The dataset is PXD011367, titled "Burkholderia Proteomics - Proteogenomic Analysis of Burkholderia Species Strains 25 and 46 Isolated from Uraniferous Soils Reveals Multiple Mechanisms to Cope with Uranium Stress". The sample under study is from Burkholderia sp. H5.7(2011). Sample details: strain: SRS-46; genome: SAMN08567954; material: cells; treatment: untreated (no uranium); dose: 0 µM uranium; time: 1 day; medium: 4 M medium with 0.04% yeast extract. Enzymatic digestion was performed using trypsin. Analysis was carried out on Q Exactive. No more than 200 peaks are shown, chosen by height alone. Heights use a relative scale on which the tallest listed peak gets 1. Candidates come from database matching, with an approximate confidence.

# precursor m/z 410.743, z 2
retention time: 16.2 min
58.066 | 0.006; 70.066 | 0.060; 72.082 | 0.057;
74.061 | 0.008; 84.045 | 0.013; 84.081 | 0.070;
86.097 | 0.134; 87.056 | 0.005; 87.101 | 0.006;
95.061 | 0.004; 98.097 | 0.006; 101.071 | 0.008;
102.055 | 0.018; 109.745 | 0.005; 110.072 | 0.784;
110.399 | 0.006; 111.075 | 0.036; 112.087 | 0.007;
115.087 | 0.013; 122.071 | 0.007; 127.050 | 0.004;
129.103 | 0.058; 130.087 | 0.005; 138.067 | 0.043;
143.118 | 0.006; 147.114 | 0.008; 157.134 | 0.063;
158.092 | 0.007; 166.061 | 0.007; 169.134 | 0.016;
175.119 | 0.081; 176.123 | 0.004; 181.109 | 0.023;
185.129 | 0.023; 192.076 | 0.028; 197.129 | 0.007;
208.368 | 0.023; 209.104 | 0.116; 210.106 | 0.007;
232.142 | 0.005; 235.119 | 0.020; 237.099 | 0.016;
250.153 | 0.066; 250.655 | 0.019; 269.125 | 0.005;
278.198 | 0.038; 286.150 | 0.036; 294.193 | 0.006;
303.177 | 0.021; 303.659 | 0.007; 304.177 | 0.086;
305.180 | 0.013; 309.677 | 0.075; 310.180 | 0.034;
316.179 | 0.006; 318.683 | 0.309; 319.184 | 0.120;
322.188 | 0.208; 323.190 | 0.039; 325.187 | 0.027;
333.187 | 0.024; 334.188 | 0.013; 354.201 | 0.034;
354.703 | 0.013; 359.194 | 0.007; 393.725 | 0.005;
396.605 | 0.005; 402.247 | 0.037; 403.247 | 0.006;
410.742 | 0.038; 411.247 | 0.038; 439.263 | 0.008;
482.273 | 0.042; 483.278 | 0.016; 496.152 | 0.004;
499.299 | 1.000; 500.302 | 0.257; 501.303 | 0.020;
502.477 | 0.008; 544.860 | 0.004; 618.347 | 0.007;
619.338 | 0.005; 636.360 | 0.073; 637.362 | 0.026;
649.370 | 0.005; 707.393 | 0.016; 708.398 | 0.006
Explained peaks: y1 175.119, y2 303.177, y3 402.247, y4 499.299, y4++ 250.153, y5 636.360, y5++ 318.683, y6 707.393, y6++ 354.201, b2 185.129, b3 322.188, y1-NH3 158.092, y2-NH3 286.150, y4-NH3 482.273, y5-NH3 619.338, b3-H2O 304.177, a2 157.134, a3 294.193, precursor++ 410.742, internal-PV-CO 169.134, internal-AH-CO 181.109, internal-PV 197.129, internal-AH 209.104, internal-HP 235.119, internal-PVQ 325.187, internal-HPV 334.188, P immonium 70.066, V immonium 72.082, Q-NH3 immonium 84.045, L/I immonium 86.097, Q immonium 101.071, H immonium 110.072, R-NH3 immonium 112.087, L/I immonium M+1 87.101, H immonium M+1 111.075, y1 M+1 176.123, internal-AH M+1 210.106, y4++ M+1 250.655, b3-H2O M+1 305.180, y5++ M+1 319.184, b3 M+1 323.190, y6++ M+1 354.703, y3 M+1 403.247, precursor++ M+1 411.247, y4-NH3 M+1 483.278, y4 M+1 500.302, y4 M+2 501.303, y5 M+1 637.362, y6 M+1 708.398
Proposed sequence: LAHPVQR
Estimated confidence: 0.99
Chemical formula: C36H61N13O9; Share of listed intensity explained: 87%; Bond coverage: 6 of 6; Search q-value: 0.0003; Order not fixed by the main ion series: none